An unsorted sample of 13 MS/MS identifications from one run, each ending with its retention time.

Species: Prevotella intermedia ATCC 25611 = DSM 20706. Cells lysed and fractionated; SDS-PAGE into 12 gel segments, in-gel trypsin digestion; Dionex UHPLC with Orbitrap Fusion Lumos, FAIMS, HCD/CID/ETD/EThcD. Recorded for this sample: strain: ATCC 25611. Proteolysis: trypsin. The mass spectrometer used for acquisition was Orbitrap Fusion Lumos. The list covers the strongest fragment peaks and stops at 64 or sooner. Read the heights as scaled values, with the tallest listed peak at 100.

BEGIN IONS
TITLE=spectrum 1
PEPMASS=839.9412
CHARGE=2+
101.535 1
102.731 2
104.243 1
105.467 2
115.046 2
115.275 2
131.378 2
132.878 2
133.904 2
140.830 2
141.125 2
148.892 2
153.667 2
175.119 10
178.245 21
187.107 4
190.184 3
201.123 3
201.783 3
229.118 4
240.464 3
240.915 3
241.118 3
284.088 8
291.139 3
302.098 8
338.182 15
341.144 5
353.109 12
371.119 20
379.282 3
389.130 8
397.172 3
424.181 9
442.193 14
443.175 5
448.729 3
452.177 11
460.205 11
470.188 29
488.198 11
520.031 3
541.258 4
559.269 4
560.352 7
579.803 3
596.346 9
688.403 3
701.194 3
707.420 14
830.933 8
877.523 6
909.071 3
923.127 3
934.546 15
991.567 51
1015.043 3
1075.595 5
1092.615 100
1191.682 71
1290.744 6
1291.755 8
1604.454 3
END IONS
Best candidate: EGDSVVTGGGIFGTVKR, probability 0.99
Annotated peaks:
- y1 +R, 175.119
- y5, 560.352
- y6 +F, 707.420
- y8 +GI, 877.523
- y9 +G, 934.546
- y10 +G, 991.567
- y11 +T, 1092.615
- y12 +V, 1191.682
- y12^2+, 596.346
- y13 +V, 1290.744
- b3 +EGD, 302.098
- b4 +S, 389.130
- b5 +V, 488.198
- y11-17, 1075.595
- b3-18, 284.088
- b4-18, 371.119
- b5-18, 470.188
- a5, 460.205
- p-18^2+, 830.933
- int. SV, 187.107
- int. VT, 201.123
- y13 isotope, 1291.755
RT (min): 36.3

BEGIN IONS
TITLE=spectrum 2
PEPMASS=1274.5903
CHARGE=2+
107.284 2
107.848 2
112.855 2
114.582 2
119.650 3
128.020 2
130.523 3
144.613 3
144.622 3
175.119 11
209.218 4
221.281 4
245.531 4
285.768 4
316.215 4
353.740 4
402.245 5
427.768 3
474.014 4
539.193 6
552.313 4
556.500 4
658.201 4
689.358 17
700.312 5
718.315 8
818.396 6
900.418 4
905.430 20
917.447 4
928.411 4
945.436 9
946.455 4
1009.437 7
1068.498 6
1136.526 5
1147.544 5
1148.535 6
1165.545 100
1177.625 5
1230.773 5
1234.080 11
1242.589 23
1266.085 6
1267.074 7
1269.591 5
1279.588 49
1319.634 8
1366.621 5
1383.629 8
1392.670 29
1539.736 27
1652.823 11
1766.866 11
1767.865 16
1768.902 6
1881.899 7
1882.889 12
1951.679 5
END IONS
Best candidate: YGGNM(ox)KDNLFLNPYSEGTENIR, probability 0.99
Annotated peaks:
- y1 +R, 175.119
- y3 +NI, 402.245
- y6 +GTE, 689.358
- y7 +E, 818.396
- y8 +S, 905.430
- y9 +Y, 1068.498
- y10 +P, 1165.545
- y11 +N, 1279.588
- y12 +L, 1392.670
- y13 +F, 1539.736
- y14 +L, 1652.823
- y15 +N, 1766.866
- y16 +D, 1881.899
- b5, 539.193
- b9, 1009.437
- b11 +FL, 1269.591
- b12 +N, 1383.629
- y10-18, 1147.544
- b7-64, 718.315
- b9-64, 945.436
- b12-64, 1319.634
- p-64^2+, 1242.589
- p-17^2+, 1266.085
- y15 isotope, 1767.865
- y16 isotope, 1882.889
RT (min): 39.4

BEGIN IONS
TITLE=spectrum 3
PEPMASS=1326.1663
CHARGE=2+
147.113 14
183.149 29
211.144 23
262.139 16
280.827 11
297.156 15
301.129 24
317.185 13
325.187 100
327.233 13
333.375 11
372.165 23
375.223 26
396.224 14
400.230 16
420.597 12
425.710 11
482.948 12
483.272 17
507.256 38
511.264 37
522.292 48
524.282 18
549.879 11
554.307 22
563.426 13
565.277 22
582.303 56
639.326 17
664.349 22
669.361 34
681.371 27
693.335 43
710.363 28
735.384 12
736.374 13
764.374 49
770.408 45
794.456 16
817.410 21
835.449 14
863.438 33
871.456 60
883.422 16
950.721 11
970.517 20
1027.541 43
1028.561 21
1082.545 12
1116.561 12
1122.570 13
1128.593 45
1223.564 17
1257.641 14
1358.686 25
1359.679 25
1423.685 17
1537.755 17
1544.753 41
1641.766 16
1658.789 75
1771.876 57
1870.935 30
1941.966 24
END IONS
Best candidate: GAAPINWAVINGETETGVTTFFLDK, probability 0.99
Annotated peaks:
- y1 +K, 147.113
- y2 +D, 262.139
- y3 +L, 375.223
- y4 +F, 522.292
- y5 +F, 669.361
- y6 +T, 770.408
- y7 +T, 871.456
- y8 +V, 970.517
- y9 +G, 1027.541
- y10 +T, 1128.593
- y11 +E, 1257.641
- y12 +T, 1358.686
- y14 +GE, 1544.753
- y15 +N, 1658.789
- y16 +I, 1771.876
- y17 +V, 1870.935
- y18 +A, 1941.966
- b4, 297.156
- b6 +IN, 524.282
- b7 +W, 710.363
- y15-17, 1641.766
- b6-17, 507.256
- b7-17, 693.335
- b8-17, 764.374
- b9-17, 863.438
- int. PI-28, 183.149
- int. PI, 211.144
- int. NW, 301.129
- int. PIN, 325.187
- int. NWA, 372.165
- int. APIN, 396.224
- int. PINW, 511.264
- int. PINWA, 582.303
- int. PINWAV, 681.371
- y12 isotope, 1359.679
RT (min): 59.0

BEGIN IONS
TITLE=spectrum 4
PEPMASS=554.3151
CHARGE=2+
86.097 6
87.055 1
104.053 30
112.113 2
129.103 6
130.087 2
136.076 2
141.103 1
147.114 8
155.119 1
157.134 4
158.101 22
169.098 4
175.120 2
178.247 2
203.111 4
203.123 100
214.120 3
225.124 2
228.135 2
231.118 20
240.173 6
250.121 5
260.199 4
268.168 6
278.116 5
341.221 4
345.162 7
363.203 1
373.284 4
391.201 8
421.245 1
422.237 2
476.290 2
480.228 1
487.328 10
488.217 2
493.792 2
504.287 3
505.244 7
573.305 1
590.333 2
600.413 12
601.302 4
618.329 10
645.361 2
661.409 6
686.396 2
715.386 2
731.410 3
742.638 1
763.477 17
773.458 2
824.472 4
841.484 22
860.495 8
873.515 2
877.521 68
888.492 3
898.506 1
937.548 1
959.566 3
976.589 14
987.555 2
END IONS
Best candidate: MVNYLNLLK, probability 0.99
Annotated peaks:
- y1 +K, 147.114
- y2 +L, 260.199
- y3 +L, 373.284
- y4 +N, 487.328
- y5 +L, 600.413
- y6 +Y, 763.477
- y7 +N, 877.521
- y8 +V, 976.589
- b2 +MV, 231.118
- b3 +N, 345.162
- y1-18, 129.103
- y1-17, 130.087
- y7-17, 860.495
- y8-17, 959.566
- a2, 203.123
- int. VN, 214.120
- int. LN, 228.135
- int. NY-28, 250.121
- int. NY, 278.116
- int. LNL, 341.221
- int. NYL, 391.201
- int. YLNL, 504.287
- int. NYLN, 505.244
- imm(L/I), 86.097
- imm(N), 87.055
- imm(M), 104.053
- imm(Y), 136.076
RT (min): 46.9

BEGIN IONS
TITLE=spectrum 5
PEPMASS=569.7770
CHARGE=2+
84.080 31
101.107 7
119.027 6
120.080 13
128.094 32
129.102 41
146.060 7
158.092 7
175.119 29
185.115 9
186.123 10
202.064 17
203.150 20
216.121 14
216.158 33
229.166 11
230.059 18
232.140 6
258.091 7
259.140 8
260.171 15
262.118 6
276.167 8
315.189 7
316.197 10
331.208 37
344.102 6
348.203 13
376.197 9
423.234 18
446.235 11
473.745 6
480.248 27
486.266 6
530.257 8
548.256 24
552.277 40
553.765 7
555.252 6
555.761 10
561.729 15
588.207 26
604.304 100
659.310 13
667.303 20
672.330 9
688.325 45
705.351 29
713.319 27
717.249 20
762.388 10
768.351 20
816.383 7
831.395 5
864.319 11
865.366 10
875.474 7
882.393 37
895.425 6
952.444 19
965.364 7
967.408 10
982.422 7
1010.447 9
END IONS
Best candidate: KQNTDEFTR, probability 0.99
Annotated peaks:
- y1 +R, 175.119
- y2 +T, 276.167
- y3 +F, 423.234
- y4 +E, 552.277
- y5 +D, 667.303
- y6 +T, 768.351
- y7 +N, 882.393
- y8 +Q, 1010.447
- y1-17, 158.092
- y2-17, 259.140
- y7-17, 865.366
- a1, 101.107
- a2, 229.166
- imm(K-17), 84.080
- imm(F), 120.080
RT (min): 22.8

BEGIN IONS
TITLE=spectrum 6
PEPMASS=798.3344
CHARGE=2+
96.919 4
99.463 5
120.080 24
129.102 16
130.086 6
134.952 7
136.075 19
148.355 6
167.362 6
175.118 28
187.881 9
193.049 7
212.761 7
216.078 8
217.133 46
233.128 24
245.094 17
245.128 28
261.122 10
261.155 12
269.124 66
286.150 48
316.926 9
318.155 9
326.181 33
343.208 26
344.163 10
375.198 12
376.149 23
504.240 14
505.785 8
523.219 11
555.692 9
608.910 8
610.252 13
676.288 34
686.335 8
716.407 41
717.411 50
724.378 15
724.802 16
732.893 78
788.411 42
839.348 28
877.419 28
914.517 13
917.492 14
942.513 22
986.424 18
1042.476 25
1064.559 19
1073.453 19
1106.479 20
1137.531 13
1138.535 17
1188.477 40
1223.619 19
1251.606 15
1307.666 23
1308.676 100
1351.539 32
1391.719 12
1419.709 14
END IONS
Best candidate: FPYDSFYGDENNK, probability 0.99
Annotated peaks:
- y2 +NK, 261.155
- y3 +N, 375.198
- y4 +E, 504.240
- y6 +GD, 676.288
- y7 +Y, 839.348
- y8 +F, 986.424
- y9 +S, 1073.453
- y10 +D, 1188.477
- y11 +Y, 1351.539
- y12^2+ +P, 724.802
- b2 +FP, 245.128
- b4 +YD, 523.219
- b5 +S, 610.252
- y1-18, 129.102
- y1-17, 130.086
- a2, 217.133
- int. PYD, 376.149
- imm(F), 120.080
- imm(Y), 136.075
Probable second peptide in the scan: ERPFFAEPYIPAR (2+), giving y1 175.118, b2 286.150, y3 343.208, y6 716.407, b7 877.419, b9 1137.531
RT (min): 39.8

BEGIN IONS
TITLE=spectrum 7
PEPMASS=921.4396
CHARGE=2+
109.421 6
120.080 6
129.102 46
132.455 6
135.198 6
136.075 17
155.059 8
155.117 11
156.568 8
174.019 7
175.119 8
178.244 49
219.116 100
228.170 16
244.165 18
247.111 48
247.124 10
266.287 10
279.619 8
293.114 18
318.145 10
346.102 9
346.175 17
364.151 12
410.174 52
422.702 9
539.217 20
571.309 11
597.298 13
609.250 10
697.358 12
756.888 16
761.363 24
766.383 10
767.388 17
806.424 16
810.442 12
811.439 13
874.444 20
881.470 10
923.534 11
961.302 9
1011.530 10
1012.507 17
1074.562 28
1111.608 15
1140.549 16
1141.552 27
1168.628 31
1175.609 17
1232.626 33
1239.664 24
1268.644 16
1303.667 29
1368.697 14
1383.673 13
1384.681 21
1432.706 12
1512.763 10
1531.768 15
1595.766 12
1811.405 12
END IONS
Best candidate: M(ox)VYEAGTSLLM(ox)QQNPK, probability 0.99
Annotated peaks:
- y2 +PK, 244.165
- y6, 761.363
- y7 +L, 874.444
- y9 +SL, 1074.562
- y10 +T, 1175.609
- y11 +G, 1232.626
- y12 +A, 1303.667
- y13 +E, 1432.706
- y14 +Y, 1595.766
- b2 +M(ox)V, 247.111
- b3 +Y, 410.174
- b4 +E, 539.217
- y1-18, 129.102
- y5-17, 597.298
- y6-64, 697.358
- y7-64, 810.442
- y8-64, 923.534
- y10-64, 1111.608
- y11-64, 1168.628
- y12-64, 1239.664
- y14-64, 1531.768
- b3-64, 346.175
- a2, 219.116
- int. YEA, 364.151
- imm(Y), 136.075
- y7-64 isotope, 811.439
RT (min): 35.4

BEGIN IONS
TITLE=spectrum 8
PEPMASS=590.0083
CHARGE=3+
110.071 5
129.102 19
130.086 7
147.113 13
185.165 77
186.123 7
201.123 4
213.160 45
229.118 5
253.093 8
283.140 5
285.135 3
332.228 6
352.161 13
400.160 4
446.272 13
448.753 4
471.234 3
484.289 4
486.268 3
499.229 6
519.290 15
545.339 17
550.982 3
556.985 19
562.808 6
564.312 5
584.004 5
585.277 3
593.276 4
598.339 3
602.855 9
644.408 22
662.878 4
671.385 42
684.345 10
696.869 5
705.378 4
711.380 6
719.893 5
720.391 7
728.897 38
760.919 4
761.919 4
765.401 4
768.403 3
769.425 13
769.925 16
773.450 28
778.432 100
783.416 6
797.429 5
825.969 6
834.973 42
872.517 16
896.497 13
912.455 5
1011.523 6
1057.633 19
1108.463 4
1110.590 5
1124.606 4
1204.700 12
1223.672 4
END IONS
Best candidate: VLVDHFGKVEVVNGKK, probability 0.99
Annotated peaks:
- y1 +K, 147.113
- y3 +GK, 332.228
- y4 +N, 446.272
- y5 +V, 545.339
- y6 +V, 644.408
- y7 +E, 773.450
- y8 +V, 872.517
- y10 +GK, 1057.633
- y11 +F, 1204.700
- y11^2+, 602.855
- y12^2+ +H, 671.385
- y13^2+ +D, 728.897
- y13^3+, 486.268
- y14^2+ +V, 778.432
- y14^3+, 519.290
- y15^2+ +L, 834.973
- y15^3+, 556.985
- b2 +VL, 213.160
- b5 +VDH, 564.312
- b6 +F, 711.380
- b7 +G, 768.403
- b8 +K, 896.497
- b8^2+, 448.753
- b10 +VE, 1124.606
- b10^2+, 562.808
- b11 +V, 1223.672
- y1-18, 129.102
- y1-17, 130.086
- y13-18^2+, 719.893
- y13-17^2+, 720.391
- y14-18^2+, 769.425
- y14-17^2+, 769.925
- y15-18^2+, 825.969
- a2, 185.165
- p-18^3+, 584.004
- int. GK, 186.123
- int. VE-28, 201.123
- int. VE, 229.118
- int. DH, 253.093
- int. HF, 285.135
- int. VDH, 352.161
- int. DHF, 400.160
- int. VDHF, 499.229
- imm(H), 110.071
RT (min): 27.6

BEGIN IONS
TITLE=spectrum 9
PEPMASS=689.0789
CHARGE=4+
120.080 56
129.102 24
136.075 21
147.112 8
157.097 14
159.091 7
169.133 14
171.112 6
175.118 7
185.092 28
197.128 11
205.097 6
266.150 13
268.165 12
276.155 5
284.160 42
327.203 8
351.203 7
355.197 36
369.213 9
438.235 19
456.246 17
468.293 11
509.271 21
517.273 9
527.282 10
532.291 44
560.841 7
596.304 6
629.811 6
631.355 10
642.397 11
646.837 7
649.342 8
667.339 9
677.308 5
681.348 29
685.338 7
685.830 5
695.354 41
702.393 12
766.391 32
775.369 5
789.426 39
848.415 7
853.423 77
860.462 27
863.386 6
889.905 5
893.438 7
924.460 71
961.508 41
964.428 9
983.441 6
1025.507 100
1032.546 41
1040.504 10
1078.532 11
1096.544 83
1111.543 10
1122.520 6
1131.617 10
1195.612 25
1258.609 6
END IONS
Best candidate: FGIKPVM(ox)GEDNYQFAFNDKM(ox)IEK, probability 0.99
Annotated peaks:
- y1 +K, 147.112
- y2 +E, 276.155
- y7, 893.438
- y8 +F, 1040.504
- y9 +A, 1111.543
- y10 +F, 1258.609
- y10^2+, 629.811
- y12^2+ +YQ, 775.369
- y14^2+ +DN, 889.905
- b2 +FG, 205.097
- b6, 642.397
- b7 +M(ox), 789.426
- y1-18, 129.102
- imm(F), 120.080
- imm(Y), 136.075
RT (min): 38.6

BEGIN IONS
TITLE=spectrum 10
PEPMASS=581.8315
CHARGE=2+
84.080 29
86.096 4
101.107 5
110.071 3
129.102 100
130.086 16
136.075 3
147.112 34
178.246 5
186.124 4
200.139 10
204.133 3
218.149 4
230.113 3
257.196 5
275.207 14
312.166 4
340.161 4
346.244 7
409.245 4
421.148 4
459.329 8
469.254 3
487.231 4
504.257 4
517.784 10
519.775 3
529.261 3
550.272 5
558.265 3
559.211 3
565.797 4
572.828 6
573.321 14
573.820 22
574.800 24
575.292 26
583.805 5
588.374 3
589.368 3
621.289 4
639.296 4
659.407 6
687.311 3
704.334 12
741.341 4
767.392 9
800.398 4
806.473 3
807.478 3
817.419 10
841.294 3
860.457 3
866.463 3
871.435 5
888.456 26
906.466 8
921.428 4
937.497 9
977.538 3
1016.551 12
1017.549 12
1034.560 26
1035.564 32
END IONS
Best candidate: KGGNFAELAKK, probability 0.99
Annotated peaks:
- y1 +K, 147.112
- y2 +K, 275.207
- y3 +A, 346.244
- y4 +L, 459.329
- y5 +E, 588.374
- y6 +A, 659.407
- y7 +F, 806.473
- y9 +GN, 977.538
- y10 +G, 1034.560
- y10^2+, 517.784
- b2 +KG, 186.124
- b5 +GNF, 504.257
- b6 +A, 575.292
- b7 +E, 704.334
- b8 +L, 817.419
- b9 +A, 888.456
- b10 +K, 1016.551
- y1-18, 129.102
- y1-17, 130.086
- y2-18, 257.196
- b4-17, 340.161
- b5-17, 487.231
- b6-17, 558.265
- b7-17, 687.311
- b8-17, 800.398
- b9-17, 871.435
- a1, 101.107
- a9, 860.457
- p-18^2+, 572.828
- p-17^2+, 573.321
- int. AK, 200.139
- imm(K-17), 84.080
- imm(L/I), 86.096
- b10 isotope, 1017.549
- y10 isotope, 1035.564
RT (min): 21.5

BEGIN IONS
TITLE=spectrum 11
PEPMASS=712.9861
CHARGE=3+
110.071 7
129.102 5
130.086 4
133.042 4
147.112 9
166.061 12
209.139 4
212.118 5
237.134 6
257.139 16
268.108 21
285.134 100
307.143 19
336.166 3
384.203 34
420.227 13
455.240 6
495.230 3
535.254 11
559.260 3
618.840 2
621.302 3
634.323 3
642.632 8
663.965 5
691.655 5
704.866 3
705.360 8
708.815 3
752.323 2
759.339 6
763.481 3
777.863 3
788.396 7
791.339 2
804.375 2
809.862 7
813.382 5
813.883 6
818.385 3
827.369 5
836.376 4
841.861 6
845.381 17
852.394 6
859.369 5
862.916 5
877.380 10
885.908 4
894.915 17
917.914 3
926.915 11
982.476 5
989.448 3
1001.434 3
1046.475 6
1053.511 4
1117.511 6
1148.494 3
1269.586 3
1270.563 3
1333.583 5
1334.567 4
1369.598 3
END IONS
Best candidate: FHVATTM(ox)SEAGHM(ox)AVDLC(cam)K, probability 0.99
Annotated peaks:
- y1 +K, 147.112
- y2 +C(cam), 307.143
- y3 +L, 420.227
- y4 +D, 535.254
- y5 +V, 634.323
- y6 +A, 705.360
- y7 +M(ox), 852.394
- y8 +H, 989.448
- y8^2+, 495.230
- y9 +G, 1046.475
- y10 +A, 1117.511
- y10^2+, 559.260
- y12 +SE, 1333.583
- y14^2+ +TM(ox), 791.339
- y15^2+ +T, 841.861
- y16^2+ +A, 877.380
- y17^2+ +V, 926.915
- y18^3+ +H, 663.965
- b2 +FH, 285.134
- b3 +V, 384.203
- b4 +A, 455.240
- b7 +TTM(ox), 804.375
- b11, 1148.494
- b14^2+ +HM(ox)A, 752.323
- b16^2+ +VD, 859.369
- y1-18, 129.102
- y1-17, 130.086
- y7-64, 788.396
- y9-64, 982.476
- y10-64, 1053.511
- y12-64, 1269.586
- y14-64^2+, 759.339
- y15-64^2+, 809.862
- y16-64^2+, 845.381
- y17-64^2+, 894.915
- y17-18^2+, 917.914
- a2, 257.139
- p-64^3+, 691.655
- int. HV-28, 209.139
- int. HV, 237.134
- imm(H), 110.071
- imm(C(cam)), 133.042
RT (min): 27.5

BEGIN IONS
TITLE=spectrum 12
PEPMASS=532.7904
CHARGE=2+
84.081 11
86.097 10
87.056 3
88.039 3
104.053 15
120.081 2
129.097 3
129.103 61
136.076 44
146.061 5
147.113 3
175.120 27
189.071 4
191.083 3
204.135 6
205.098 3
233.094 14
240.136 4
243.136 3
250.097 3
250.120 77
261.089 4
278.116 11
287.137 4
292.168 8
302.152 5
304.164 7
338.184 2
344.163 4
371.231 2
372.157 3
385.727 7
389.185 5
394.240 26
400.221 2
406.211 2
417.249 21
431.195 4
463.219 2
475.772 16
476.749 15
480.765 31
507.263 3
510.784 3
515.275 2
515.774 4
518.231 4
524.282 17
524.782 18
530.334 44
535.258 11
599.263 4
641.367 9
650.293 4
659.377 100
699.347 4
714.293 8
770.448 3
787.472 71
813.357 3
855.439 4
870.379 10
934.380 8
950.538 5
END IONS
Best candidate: NYKEIIER, probability 0.99
Annotated peaks:
- y1 +R, 175.120
- y2 +E, 304.164
- y3 +I, 417.249
- y4 +I, 530.334
- y5 +E, 659.377
- y6 +K, 787.472
- y6^2+, 394.240
- y7 +Y, 950.538
- y7^2+, 475.772
- b2 +NY, 278.116
- b3 +K, 406.211
- b4 +E, 535.258
- y2-17, 287.137
- y3-17, 400.221
- y5-18, 641.367
- y6-17, 770.448
- y6-17^2+, 385.727
- b2-17, 261.089
- b3-17, 389.185
- b4-17, 518.231
- a1, 87.056
- a2, 250.120
- a4, 507.263
- p-17^2+, 524.282
- int. EI, 243.136
- int. YK, 292.168
- int. KEI, 371.231
- imm(K-17), 84.081
- imm(L/I), 86.097
- imm(Y), 136.076
- p-17^2+ isotope, 524.782
RT (min): 24.8

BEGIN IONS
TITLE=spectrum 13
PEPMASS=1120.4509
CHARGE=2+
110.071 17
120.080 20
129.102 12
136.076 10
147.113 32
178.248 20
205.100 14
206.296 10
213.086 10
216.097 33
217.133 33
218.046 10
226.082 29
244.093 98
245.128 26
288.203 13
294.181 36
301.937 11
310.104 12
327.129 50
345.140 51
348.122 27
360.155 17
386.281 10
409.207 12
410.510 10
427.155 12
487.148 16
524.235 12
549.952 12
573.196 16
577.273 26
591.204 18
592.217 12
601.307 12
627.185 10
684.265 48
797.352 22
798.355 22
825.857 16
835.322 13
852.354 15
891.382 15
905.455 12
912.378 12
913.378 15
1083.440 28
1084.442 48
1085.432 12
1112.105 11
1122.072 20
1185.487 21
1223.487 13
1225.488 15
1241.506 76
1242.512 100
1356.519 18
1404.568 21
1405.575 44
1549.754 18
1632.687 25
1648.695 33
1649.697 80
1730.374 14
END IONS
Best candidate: NETMDPFYGTGNDIC(cam)DDFK at M+1, probability 0.85; or none of these, probability 0.15
Annotated peaks:
- y1 +K, 147.113
- y2 +F, 294.181
- y3 +D, 409.207
- y4 +D, 524.235
- y5 +C(cam), 684.265
- y6 +I, 797.352
- y7 +D, 912.378
- y9 +GN, 1083.440
- y11 +GT, 1241.506
- y12 +Y, 1404.568
- y14 +PF, 1648.695
- b2 +NE, 244.093
- b3 +T, 345.140
- b5 +MD, 591.204
- b7 +PF, 835.322
- y1-18, 129.102
- y11-18, 1223.487
- b2-18, 226.082
- b3-18, 327.129
- b5-18, 573.196
- a2, 216.097
- int. DP, 213.086
- int. PF-28, 217.133
- int. PF, 245.128
- int. TMD, 348.122
- int. DPF, 360.155
- imm(F), 120.080
- imm(Y), 136.076
- y6 isotope, 798.355
- y7 isotope, 913.378
- y9 isotope, 1084.442
- y11 isotope, 1242.512
- y12 isotope, 1405.575
- y14 isotope, 1649.697
RT (min): 47.8